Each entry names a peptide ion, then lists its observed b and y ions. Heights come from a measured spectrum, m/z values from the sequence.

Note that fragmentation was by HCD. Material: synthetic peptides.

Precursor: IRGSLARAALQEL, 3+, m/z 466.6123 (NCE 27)
569.346,1000 "b11^2+"
633.867,830 "b12^2+"
505.317,800 "b10^2+"
132.102,540 "y1"
448.775,210 "b9^2+"
261.145,60 "y2"
377.738,20 "b7^2+"
270.192,10 "b2"
413.256,10 "b8^2+"

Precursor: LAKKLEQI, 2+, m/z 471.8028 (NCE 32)
758.477,1000 "y6"
415.261,980 "y7^2+"
829.514,870 "y7"
185.128,570 "b2"
630.382,450 "y5"
132.102,340 "y1"
811.504,340 "b7"
683.445,300 "b6"
379.742,240 "y6^2+"
441.318,240 "b4"
406.255,210 "b7^2+"
260.160,170 "y2"
554.402,170 "b5"
313.223,60 "b3"
342.226,50 "b6^2+"
502.287,40 "y4"
389.203,20 "y3"

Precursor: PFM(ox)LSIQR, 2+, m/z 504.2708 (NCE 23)
763.413,1000 "y6"
616.378,650 "y5"
503.294,580 "y4"
245.128,550 "b2"
392.164,500 "b3"
455.744,390 "y7^2+"
910.482,350 "y7"
505.248,210 "b4"
416.262,120 "y3"
175.119,110 "y1"
303.178,100 "y2"
382.210,80 "y6^2+"
592.280,60 "b5"
833.423,40 "b7"
705.364,20 "b6"

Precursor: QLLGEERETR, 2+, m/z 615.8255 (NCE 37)
276.167,1000 "y2"
175.119,699 "y1"
955.484,329 "b8"
242.150,315 "b2"
495.254,247 "y8^2+"
345.680,219 "y5^2+"
551.796,219 "y9^2+"
876.417,178 "y7"
989.501,178 "y8"
355.234,151 "b3"
826.442,123 "b7"
561.310,110 "y4"
405.209,96 "y3"

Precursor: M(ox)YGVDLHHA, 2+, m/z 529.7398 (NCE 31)
748.374,1000 "y7"
227.114,840 "y2"
592.284,500 "y5"
311.106,450 "b2"
364.173,380 "y3"
368.127,300 "b3"
911.437,300 "y8"
477.257,290 "y4"
691.352,180 "y6"
695.307,110 "b6"
832.366,70 "b7"
416.687,60 "b7^2+"
456.222,50 "y8^2+"

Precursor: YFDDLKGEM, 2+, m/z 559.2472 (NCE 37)
464.217,1000 "y4"
807.355,360 "y7"
577.301,340 "y5"
150.058,260 "y1"
692.328,180 "y6"
311.139,160 "b2"
954.424,160 "y8"
541.193,60 "b4"
426.166,50 "b3"
279.101,20 "y2"
839.393,20 "b7"
968.436,20 "b8"

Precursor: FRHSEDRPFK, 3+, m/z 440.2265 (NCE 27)
586.783,1000 "b9^2+"
331.685,575 "y5^2+"
439.722,315 "y7^2+"
147.113,274 "y1"
441.236,274 "b3"
657.310,274 "b5"
274.171,247 "y4^2+"
464.723,247 "b7^2+"
221.121,178 "b3^2+"
662.362,178 "y5"
772.337,164 "b6"
304.177,151 "b2"
329.159,137 "b5^2+"
508.251,137 "y8^2+"
264.638,123 "b4^2+"
513.249,82 "b8^2+"
547.335,82 "y4"
791.405,82 "y6"
878.437,82 "y7"
386.672,68 "b6^2+"
391.234,68 "y3"
586.302,68 "y9^2+"
528.268,55 "b4"
294.181,41 "y2"
396.206,27 "y6^2+"

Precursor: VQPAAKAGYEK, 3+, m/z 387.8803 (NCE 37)
567.277,1000 "y5"
147.113,610 "y1"
496.240,590 "y4"
837.446,570 "y8"
228.134,460 "b2"
766.409,450 "y7"
695.372,410 "y6"
276.155,330 "y2"
439.219,190 "y3"
419.227,110 "y8^2+"
467.753,100 "y9^2+"
348.190,70 "y6^2+"
383.708,70 "y7^2+"

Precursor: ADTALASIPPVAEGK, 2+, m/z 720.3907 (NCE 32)
697.388,1000 "y7"
968.541,180 "y10"
897.504,160 "y9"
359.156,100 "b4"
288.119,90 "b3"
810.472,90 "y8"
472.240,70 "b5"
600.335,70 "y6"
1081.625,70 "y11"
147.113,60 "y1"
187.071,60 "b2"
404.214,60 "y4"
204.134,40 "y2"
543.277,20 "b6"
630.309,10 "b7"

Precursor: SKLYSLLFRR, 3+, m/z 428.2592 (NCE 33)
534.322,1000 "y8^2+"
477.780,520 "y7^2+"
478.288,320 "y3"
175.119,190 "y1"
216.134,100 "b2"
396.248,90 "y6^2+"
791.489,50 "y6"
329.218,40 "b3"
598.369,40 "y9^2+"
591.373,30 "y4"
352.732,20 "y5^2+"
704.457,20 "y5"
954.552,20 "y7"